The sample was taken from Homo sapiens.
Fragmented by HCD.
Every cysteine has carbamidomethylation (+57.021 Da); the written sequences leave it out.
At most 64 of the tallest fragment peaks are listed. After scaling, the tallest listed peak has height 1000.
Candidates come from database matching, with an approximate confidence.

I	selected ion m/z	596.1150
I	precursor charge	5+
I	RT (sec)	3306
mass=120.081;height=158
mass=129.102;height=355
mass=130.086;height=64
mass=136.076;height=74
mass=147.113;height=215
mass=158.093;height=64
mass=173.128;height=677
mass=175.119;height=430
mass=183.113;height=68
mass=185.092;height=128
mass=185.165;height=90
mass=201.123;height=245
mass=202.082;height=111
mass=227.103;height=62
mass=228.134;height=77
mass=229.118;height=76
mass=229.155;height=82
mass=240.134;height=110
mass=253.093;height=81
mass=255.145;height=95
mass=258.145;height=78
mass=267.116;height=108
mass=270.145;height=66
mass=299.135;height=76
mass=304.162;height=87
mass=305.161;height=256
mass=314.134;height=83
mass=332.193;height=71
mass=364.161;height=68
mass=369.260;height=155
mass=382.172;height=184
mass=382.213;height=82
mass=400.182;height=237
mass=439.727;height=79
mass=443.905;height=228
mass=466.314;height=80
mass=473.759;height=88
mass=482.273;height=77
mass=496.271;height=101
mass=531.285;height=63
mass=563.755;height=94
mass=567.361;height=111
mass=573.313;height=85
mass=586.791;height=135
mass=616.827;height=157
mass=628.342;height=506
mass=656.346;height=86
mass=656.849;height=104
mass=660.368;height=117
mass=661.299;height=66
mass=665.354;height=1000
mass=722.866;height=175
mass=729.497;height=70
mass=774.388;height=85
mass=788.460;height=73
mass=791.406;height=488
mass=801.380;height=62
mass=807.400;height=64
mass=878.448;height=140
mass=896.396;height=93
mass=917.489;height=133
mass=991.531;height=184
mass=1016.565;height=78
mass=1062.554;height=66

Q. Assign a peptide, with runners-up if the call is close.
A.
* SLQGLHNQLLNSNLDPSEVEKAKEGQK [99%]

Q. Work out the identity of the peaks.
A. 665.354 is y12++, 173.128 is a2+, 129.102 is y1-H2O+, 201.123 is b2+, 443.905 is y12+++, 147.113 is y1+, 991.531 is b9+, 722.866 is y13++, 616.827 is y11++, 878.448 is b8+, 185.092 is internal-PS, 660.368 is y6+, 202.082 is internal-NS, 656.849 is y12-H2O++ M+1, 496.271 is b9++, 656.346 is y12-H2O++, 573.313 is y10++, 314.134 is internal-PSE, 439.727 is b8++, 1016.565 is y9+, 258.145 is y2-NH3+, 228.134 is internal-LN, 229.118 is internal-LD, 788.460 is y7+, 332.193 is y3+, 183.113 is b2-H2O+, 130.086 is y1-NH3+